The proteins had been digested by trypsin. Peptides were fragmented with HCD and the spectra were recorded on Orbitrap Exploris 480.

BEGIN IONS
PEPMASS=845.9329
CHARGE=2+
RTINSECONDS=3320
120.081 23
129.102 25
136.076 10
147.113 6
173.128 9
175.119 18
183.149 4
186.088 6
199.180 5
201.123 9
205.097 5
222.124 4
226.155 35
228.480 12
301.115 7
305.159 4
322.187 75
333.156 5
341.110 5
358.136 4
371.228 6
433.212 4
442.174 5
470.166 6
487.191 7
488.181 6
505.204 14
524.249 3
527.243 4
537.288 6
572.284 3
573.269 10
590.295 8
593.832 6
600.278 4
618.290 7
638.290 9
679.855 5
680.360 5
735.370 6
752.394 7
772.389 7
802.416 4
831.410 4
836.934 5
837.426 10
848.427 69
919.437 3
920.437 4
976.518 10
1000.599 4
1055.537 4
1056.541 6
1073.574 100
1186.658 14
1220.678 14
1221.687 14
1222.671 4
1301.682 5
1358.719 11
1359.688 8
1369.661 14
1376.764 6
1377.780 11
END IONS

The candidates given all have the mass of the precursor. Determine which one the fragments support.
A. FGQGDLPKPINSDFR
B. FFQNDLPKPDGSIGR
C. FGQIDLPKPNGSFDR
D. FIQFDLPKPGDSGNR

A: FGQGDLPKPINSDFR. A count of matched b and y ions gives 19 for A, 2 for B, 7 for C and 3 for D.

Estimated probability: 0.99
Peaks accounted for: imm. F 120.081 | y1 175.119 | internal GQ 186.088 | b2 205.097 | internal PK 226.155 | internal QGD 301.115 | a3 305.159 | y2 322.187 | b3 333.156 | internal GQGD 358.136 | b5-H2O 487.191 | b5-NH3 488.181 | b5 505.204 | y4 524.249 | internal PINSD 527.243 | y9 2+ 537.288 | a6 590.295 | y10 2+ 593.832 | b6-H2O 600.278 | b6 618.290 | y5 638.290 | y12 2+ 679.855 | y12 2+ iso1 680.360 | y13-NH3 2+ 735.370 | y14 2+ 772.389 | y7-NH3 831.410 | p-H2O 2+ 836.934 | p-NH3 2+ 837.426 | y7 848.427 | y8 976.518 | y9-NH3 1056.541 | y9 1073.574 | y10 1186.658 | y11 1301.682 | y12 1358.719 | b13 1369.661